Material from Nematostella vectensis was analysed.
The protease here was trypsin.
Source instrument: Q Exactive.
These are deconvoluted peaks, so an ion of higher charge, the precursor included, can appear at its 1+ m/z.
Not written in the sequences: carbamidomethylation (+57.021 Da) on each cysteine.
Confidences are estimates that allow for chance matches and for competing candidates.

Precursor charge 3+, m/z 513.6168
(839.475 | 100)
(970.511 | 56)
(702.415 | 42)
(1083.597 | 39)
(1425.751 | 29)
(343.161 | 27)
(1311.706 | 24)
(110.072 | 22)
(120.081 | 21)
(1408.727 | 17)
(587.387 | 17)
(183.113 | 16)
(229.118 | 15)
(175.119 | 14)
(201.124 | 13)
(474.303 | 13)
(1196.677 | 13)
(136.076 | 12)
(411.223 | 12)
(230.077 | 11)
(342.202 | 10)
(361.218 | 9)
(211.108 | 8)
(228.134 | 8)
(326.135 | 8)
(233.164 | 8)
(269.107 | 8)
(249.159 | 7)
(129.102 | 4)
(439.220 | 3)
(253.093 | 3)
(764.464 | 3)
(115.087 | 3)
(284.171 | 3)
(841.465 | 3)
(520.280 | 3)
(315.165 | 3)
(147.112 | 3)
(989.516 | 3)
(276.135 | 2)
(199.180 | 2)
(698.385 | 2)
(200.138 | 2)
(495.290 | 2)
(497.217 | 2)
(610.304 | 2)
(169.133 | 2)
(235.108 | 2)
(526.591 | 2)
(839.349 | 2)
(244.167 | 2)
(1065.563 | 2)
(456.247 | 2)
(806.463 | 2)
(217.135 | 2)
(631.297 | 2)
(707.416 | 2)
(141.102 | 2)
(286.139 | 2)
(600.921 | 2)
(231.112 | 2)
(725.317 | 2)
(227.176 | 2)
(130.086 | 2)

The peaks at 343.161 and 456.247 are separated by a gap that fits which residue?
Observed 113.086, residue mass 113.084, matched to leucine or isoleucine (L/I).

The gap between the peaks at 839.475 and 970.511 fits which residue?
Difference 131.036, in line with methionine (M) (residue mass 131.040).

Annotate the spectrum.
175.119	y1
361.218	y3
474.303	y4
587.387	y5
702.415	y6
839.475	y7
970.511	y8
1083.597	y9
1196.677	y10
1311.706	y11
1425.751	y12
228.134	b2
343.161	b3
456.247	b4
1408.727	y12-NH3
211.108	b2-NH3
326.135	b3-NH3
439.220	b4-NH3
200.138	a2
315.165	a3
183.113	internal LS-H2O
199.180	internal LL-CO
201.124	internal LS
227.176	internal LL
229.118	internal DL
230.077	internal ND
253.093	internal HD
269.107	internal MH
342.202	internal DLL
497.217	internal LMHD
110.072	imm H

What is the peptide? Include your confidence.
  LNDLLMHDILSVR - 0.99

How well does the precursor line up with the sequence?
The m/z should be 513.6168 in theory, so the error is -0.1 ppm.

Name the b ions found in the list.
b2, b3 and b4.